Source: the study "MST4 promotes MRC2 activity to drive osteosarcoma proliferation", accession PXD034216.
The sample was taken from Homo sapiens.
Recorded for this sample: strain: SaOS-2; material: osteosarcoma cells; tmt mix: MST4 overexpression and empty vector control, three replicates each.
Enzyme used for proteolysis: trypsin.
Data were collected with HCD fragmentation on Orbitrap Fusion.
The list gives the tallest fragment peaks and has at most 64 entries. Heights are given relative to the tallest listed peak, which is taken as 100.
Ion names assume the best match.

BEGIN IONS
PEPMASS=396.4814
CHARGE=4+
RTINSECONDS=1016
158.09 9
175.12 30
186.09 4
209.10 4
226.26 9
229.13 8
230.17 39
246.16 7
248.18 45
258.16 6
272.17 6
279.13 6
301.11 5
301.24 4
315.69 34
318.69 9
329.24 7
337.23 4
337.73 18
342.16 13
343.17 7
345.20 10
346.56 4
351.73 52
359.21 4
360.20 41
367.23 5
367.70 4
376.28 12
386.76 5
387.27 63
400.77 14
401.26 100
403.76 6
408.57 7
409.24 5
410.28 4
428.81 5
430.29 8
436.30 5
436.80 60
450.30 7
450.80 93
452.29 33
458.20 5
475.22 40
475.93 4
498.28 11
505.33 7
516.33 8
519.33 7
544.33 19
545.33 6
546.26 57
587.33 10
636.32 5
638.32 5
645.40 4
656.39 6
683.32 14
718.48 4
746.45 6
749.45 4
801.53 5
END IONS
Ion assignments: {"158.09": "y1-17", "175.12": "y1", "186.09": "internal NA", "209.10": "internal HA", "229.13": "y2-17", "230.17": "whole tag", "246.16": "y2", "301.11": "internal ADN", "342.16": "y6^2", "343.17": "y3-17", "345.20": "b1", "346.56": "b5^3", "351.73": "b2^2", "360.20": "y3", "401.26": "b3^2", "408.57": "b7^3", "450.80": "b4^2", "458.20": "y4-17", "475.22": "y4", "519.33": "b5^2", "546.26": "y5", "683.32": "y6", "801.53": "b3"}
Call: (tmt)-DK(tmt)VVHADNAR (confident)
PTMs: a TMT 6/10/11-plex tag on the N-terminus and a TMT 6/10/11-plex tag on K2
Elemental formula: C62[13C]8H117N19[15N]2O20
Monoisotopic mass: 1581.8993 Da
Error: -1.8 ppm
Backbone bonds with an ion: 9 of 9
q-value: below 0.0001
Organism: Homo sapiens
Order not shown by the fragments: none